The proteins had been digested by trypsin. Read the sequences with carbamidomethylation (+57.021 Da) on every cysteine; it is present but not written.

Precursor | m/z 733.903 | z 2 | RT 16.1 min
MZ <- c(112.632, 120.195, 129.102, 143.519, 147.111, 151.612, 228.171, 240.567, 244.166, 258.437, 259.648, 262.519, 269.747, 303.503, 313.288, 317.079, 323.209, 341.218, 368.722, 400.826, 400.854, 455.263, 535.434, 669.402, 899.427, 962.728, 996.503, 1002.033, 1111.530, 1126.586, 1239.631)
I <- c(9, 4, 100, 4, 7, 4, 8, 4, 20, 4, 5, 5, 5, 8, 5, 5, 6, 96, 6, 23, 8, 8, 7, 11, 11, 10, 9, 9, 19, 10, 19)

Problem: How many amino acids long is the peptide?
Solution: 13 amino acid residues.

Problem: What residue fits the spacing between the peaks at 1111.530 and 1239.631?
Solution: Spacing 128.101 -> lysine (K), residue mass 128.095.

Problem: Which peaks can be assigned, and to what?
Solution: 147.111 is y1+ +K, 244.166 is y2+ +P, 341.218 is y3+ +P, 455.263 is y4+ +N, 996.503 is y9+, 1111.530 is y10+ +D, 1239.631 is y11+ +K, 228.171 is b2+ +VK, 1126.586 is b10+, 129.102 is y1-H2O+, 323.209 is y3-H2O+

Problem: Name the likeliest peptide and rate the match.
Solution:
* VKKDDAQQVNPPK (99%)

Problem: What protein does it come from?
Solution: Paramyosin (A0A3Q0KIP4), residues 65 to 77 (shared; other genes: 2).